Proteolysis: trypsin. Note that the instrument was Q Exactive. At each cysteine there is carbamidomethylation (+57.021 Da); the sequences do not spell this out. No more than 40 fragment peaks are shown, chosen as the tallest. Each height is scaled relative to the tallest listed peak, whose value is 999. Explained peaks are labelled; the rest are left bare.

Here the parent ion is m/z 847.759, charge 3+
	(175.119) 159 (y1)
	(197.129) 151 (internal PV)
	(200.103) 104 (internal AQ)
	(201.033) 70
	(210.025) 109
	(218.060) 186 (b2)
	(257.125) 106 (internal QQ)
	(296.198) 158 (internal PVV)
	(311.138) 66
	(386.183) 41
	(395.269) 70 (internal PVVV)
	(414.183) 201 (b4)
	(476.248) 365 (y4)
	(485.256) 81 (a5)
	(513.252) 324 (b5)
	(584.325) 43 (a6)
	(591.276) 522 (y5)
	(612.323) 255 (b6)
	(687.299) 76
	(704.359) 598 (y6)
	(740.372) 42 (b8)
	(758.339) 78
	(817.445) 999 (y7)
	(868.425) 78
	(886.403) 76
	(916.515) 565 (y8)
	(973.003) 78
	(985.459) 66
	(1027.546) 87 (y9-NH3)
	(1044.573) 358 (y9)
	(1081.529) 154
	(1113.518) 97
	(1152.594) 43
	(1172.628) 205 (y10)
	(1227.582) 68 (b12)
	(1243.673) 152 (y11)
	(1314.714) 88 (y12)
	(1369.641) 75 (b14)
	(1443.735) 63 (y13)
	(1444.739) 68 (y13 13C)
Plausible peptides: {"GCPVVVGAQETEAAQQVLIDTAER": "99%"}
Modifications: only the fixed ones | Monoisotopic mass: 2540.2541 Da | Intensity explained: 86% | Backbone bonds with an ion: 16 of 23 | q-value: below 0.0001 | Precursor neutral mass: 2540.255 Da